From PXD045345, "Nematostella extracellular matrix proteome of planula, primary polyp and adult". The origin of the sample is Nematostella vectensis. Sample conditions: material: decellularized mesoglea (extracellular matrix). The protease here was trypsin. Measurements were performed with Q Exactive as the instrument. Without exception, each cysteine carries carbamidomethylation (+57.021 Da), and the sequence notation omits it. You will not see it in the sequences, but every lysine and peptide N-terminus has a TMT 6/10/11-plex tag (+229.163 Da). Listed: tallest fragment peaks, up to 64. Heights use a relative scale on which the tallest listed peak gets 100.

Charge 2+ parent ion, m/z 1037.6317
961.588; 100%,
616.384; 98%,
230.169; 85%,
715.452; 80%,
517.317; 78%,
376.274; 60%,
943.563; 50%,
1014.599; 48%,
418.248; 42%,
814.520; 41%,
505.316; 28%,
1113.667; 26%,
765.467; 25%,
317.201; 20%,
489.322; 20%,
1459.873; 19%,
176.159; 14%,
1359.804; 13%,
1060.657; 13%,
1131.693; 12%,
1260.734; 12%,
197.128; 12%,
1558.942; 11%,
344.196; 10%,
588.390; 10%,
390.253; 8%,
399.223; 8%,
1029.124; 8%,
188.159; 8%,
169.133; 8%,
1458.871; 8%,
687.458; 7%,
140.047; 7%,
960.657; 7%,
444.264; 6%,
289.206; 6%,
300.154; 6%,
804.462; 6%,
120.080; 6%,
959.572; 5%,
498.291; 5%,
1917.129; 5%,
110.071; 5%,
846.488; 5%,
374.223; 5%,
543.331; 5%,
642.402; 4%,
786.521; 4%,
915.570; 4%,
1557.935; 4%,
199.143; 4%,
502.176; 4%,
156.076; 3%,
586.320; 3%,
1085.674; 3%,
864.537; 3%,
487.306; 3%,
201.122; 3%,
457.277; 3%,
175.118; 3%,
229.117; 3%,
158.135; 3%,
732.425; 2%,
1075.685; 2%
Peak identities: {"376.274": "y1", "505.316": "y2", "765.467": "y4", "864.537": "y5", "961.588": "y6", "1060.657": "y7", "1131.693": "y8", "1260.734": "y9", "1359.804": "y10", "1458.871": "y11", "1557.935": "y12", "317.201": "b1", "418.248": "b2", "517.317": "b3", "616.384": "b4", "715.452": "b5", "814.520": "b6", "943.563": "b7", "1014.599": "b8", "1113.667": "b9", "487.306": "y2-H2O", "289.206": "a1", "390.253": "a2", "489.322": "a3", "588.390": "a4", "687.458": "a5", "786.521": "a6", "915.570": "a7", "1085.674": "a9", "1029.124": "precursor-NH3++", "169.133": "internal-VP-CO", "197.128": "internal-VP", "199.143": "internal-VV", "201.122": "internal-TV", "229.117": "internal-VE", "300.154": "internal-VEA", "344.196": "internal-PVF", "399.223": "internal-VVEA", "457.277": "internal-PVFL", "586.320": "internal-PVFLE", "120.080": "imm(F)", "230.169": "tag ion"}
Top hit: STVVVVEAVPVFLEK
Estimated confidence: 99%
Modifications: only the fixed ones
Mass error: -0.1 ppm
Matched intensity: 88%
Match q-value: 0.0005
Organism: Nematostella vectensis
Residues the ladder does not order: F12-L13